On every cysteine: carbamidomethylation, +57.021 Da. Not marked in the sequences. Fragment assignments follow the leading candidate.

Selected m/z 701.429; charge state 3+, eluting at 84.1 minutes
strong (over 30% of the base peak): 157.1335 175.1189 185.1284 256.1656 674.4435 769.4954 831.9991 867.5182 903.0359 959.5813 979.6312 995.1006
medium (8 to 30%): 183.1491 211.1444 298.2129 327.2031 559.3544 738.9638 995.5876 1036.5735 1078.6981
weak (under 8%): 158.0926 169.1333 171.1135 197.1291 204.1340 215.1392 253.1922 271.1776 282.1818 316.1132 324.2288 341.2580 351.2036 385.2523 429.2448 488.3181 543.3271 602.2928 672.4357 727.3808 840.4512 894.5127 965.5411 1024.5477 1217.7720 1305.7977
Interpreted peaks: none made
Suggested sequence: no reliable match
Precursor neutral mass: 2101.265 Da

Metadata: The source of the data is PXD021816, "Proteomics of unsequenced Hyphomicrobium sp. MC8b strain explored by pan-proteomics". The sample was prepared from Hyphomicrobium sp. MC8b. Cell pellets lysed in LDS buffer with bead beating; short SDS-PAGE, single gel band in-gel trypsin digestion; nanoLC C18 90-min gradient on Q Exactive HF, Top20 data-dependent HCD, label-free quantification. Digestion was done with trypsin. Instrument for these spectra: Q Exactive HF.